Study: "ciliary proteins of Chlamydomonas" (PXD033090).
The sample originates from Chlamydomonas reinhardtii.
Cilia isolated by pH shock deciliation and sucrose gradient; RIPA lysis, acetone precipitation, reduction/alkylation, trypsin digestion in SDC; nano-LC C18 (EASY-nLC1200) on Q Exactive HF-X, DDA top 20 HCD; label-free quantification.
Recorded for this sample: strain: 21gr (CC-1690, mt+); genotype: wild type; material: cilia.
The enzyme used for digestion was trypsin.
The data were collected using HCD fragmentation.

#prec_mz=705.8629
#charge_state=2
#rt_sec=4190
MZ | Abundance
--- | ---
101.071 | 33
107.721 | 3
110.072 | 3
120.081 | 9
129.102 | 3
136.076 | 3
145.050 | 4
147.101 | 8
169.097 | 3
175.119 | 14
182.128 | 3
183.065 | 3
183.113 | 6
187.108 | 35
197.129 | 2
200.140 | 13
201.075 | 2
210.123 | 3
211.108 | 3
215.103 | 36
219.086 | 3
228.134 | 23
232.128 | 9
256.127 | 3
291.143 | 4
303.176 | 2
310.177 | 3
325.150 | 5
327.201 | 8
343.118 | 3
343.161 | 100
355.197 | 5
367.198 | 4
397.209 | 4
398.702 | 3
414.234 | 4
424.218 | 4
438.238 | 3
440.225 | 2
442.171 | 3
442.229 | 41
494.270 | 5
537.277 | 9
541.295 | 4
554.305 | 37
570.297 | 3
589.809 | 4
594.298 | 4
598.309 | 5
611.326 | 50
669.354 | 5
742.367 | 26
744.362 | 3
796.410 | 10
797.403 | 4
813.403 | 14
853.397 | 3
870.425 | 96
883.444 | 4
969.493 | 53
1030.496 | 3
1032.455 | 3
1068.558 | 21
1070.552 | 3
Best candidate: DVQVVGAMGPPGGAR, 99%
Formula: C59H99N19O19S | Theoretical neutral mass: 1409.7085 Da | Backbone bonds with an ion: 10 of 14
Fragment assignments: y1 at 175.119; y3 at 303.176; y6 at 554.305; y7 at 611.326; y8 at 742.367; y9 at 813.403; y10 at 870.425; y11 at 969.493; y12 at 1068.558; b2 at 215.103; b3 at 343.161; b4 at 442.229; b5 at 541.295; b7 at 669.354; y5-NH3 at 440.225; y6-NH3 at 537.277; y7-NH3 at 594.298; y10-NH3 at 853.397; b3-H2O at 325.150; b4-H2O at 424.218; a2 at 187.108; a4 at 414.234; internal VQ-CO at 200.140; internal VQ at 228.134; internal VQV at 327.201; Q immonium at 101.071